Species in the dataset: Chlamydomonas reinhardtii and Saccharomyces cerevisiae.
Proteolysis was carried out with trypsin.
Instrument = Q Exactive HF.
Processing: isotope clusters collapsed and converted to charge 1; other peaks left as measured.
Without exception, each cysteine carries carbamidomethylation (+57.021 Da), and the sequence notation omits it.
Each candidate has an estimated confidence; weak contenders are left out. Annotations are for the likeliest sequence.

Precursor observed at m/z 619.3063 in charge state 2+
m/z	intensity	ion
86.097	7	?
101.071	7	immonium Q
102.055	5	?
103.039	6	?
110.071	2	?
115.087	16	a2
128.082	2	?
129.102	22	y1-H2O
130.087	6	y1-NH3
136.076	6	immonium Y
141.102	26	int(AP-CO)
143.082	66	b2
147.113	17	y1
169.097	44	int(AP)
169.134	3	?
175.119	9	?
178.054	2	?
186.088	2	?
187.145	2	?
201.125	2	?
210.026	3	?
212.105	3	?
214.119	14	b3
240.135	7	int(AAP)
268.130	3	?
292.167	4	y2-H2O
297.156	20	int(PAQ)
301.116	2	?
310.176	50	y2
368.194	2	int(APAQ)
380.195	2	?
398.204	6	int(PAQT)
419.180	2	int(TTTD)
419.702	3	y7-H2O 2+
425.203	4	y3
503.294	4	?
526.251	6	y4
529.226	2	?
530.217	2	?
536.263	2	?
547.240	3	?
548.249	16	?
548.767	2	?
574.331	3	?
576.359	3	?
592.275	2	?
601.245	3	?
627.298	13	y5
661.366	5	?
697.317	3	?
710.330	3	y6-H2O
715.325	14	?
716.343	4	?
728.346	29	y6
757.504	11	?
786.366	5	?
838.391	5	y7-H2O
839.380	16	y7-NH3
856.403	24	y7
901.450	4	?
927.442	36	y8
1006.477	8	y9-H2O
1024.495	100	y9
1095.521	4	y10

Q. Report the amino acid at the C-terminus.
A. Lysine, K.

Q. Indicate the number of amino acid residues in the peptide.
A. Peptide length = 12 residues.

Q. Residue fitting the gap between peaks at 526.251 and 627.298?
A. The spacing of 101.047 matches threonine (T), whose residue mass is 101.048.

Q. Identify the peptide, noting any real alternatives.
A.
#1 AAAPAQTTTDYK (99%)

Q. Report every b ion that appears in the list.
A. b2 and b3.

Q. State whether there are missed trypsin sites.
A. There are none.